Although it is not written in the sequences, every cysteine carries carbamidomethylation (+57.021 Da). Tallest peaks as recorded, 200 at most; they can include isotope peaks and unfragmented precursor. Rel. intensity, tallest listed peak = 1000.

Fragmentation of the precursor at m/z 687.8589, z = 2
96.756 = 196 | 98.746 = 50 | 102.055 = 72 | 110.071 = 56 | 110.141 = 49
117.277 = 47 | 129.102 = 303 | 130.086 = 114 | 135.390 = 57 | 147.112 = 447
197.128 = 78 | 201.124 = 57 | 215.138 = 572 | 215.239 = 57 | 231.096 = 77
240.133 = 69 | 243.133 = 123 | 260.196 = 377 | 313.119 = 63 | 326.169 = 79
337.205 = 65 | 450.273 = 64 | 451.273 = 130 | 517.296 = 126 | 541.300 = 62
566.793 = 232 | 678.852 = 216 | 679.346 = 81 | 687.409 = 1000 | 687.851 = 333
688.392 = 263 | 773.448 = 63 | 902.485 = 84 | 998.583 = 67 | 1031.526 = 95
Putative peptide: ELTEEQKQEIK
Estimated confidence: 99%
Molecular formula: C58H99N15O23 | Monoisotopic mass: 1373.7038 Da | Precursor mass error: -0.4 ppm | Source protein: EF-hand domain-containing protein (TRIADDRAFT_23944, B3RU28)
Ion assignments: 215.138 = a2 | 147.112 = y1 | 260.196 = y2 | 687.851 = p++ | 129.102 = y1-H2O | 566.793 = y9++ | 678.852 = p-H2O++ | 517.296 = y4 | 243.133 = b2 | 130.086 = y1-NH3 | 1031.526 = y8 | 902.485 = y7 | 326.169 = b3-H2O | 231.096 = TE internal | 102.055 = a1 | 773.448 = y6

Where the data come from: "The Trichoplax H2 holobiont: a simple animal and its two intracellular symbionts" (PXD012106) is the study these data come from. Origin (species): Trichoplax sp. H2. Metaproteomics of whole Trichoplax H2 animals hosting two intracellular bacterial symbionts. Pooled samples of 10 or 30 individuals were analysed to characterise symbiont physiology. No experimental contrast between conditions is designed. Sample conditions: material: whole animals. Proteolysis was carried out with trypsin. The measurements used Q Exactive as the mass spectrometer and HCD for fragmentation.